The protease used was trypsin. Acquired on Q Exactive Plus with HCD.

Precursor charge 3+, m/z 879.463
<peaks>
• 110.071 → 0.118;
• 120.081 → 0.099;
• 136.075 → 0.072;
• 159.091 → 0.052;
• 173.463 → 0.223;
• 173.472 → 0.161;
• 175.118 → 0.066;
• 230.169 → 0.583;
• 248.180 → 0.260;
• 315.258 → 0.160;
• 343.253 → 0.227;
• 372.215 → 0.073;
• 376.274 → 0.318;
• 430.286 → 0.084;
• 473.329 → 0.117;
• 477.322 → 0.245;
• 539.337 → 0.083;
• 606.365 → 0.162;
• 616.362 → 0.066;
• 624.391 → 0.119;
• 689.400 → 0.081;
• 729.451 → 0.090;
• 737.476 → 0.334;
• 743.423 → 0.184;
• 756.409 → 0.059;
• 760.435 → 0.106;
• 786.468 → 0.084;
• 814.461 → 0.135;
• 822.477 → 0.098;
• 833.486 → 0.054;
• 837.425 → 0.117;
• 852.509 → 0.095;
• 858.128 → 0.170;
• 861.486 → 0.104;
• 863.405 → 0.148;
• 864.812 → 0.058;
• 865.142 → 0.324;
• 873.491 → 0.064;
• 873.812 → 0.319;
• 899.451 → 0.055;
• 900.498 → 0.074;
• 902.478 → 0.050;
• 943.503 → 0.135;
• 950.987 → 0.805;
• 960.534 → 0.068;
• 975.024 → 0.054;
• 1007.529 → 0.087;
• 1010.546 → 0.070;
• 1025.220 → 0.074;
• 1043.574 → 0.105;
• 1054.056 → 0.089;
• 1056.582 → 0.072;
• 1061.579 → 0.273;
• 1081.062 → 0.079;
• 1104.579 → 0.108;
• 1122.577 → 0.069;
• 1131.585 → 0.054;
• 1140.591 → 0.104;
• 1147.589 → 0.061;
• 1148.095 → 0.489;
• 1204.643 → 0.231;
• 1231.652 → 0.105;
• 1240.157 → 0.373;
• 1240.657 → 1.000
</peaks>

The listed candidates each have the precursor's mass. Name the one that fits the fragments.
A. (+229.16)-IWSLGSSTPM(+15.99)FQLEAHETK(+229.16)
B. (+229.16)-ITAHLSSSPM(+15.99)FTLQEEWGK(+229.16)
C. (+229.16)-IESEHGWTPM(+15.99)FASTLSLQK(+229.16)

A, that is, (+229.16)-IWSLGSSTPM(+15.99)FQLEAHETK(+229.16).

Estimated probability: 0.99
Explained peaks: 376.274 y1, 477.322 y2, 606.365 y3, 743.423 y4, 372.215 y4²⁺, 814.461 y5, 943.503 y6, 1056.582 y7, 343.253 b1, 616.362 b3, 729.451 b4, 786.468 b5, 960.534 b7, 1061.579 b8, 1043.574 b8-H2O, 315.258 a1, 858.128 prec-CH4SO³⁺, 110.071 immonium H, 120.081 immonium F, 159.091 immonium W, 230.169 whole tag